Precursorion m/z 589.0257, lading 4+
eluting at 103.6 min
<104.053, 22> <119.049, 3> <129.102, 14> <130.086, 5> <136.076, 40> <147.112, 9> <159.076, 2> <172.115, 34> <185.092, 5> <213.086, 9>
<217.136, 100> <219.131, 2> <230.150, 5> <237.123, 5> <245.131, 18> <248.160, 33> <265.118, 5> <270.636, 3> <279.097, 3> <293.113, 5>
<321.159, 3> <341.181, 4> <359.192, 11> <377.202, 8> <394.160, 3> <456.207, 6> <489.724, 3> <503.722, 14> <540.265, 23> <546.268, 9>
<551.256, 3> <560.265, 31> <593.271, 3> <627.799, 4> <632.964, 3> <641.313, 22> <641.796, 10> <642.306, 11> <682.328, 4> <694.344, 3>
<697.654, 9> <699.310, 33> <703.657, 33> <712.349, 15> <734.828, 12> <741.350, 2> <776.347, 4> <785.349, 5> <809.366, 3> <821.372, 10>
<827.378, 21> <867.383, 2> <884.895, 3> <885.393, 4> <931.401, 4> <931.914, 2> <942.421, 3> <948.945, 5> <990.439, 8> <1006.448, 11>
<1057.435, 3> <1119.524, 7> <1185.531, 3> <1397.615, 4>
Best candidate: MLPDKDC[Carbamidomethyl]RYALYDATYETK
P(correct): 99%
Modified residues: carbamidomethylation on C7
Chemical formula: C103H157N25O34S2
Calculated monoisotopic mass: 2352.0766 Da
Precursor error: -1.2 ppm
Bonds covered: 13 of 18
Protein: Cofilin-1 (CFL1, P23528)
Taxon: Homo sapiens
Explained peaks:
a2	217.136
immonium Y	136.076
y17^3	703.657
y2	248.160
y4	540.265
immonium M	104.053
y5	641.313
y7	827.378
b2	245.131
y6	712.349
y1-18	129.102
y3-18	359.192
y16^2	1006.448
b13^2	821.372
y1	147.112
internal-PD	213.086
y3	377.202
y8	990.439
internal-PDKD	456.207
internal-TY	265.118
internal-YE	293.113
internal-PD-28	185.092
internal-TY-28	237.123
y2-18	230.150
y1-17	130.086
y15^2	948.945
internal-PDK	341.181
b11^2	682.328
y14^2 13C	885.393
internal-YD	279.097
y14^2	884.895
y5^2	321.159
y7-18	809.366
y4^2	270.636
internal-TYE	394.160
y15^3	632.964
y6-18	694.344
y18^3	741.350

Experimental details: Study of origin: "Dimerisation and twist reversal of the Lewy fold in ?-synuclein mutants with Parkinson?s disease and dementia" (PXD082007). The analysed material came from Homo sapiens. Recorded for this sample: material: brain; extract: sarkosyl-insoluble fraction; method: label-free LC-MS/MS, Q Exactive Plus. The proteins had been digested by trypsin. Fragmentation | HCD.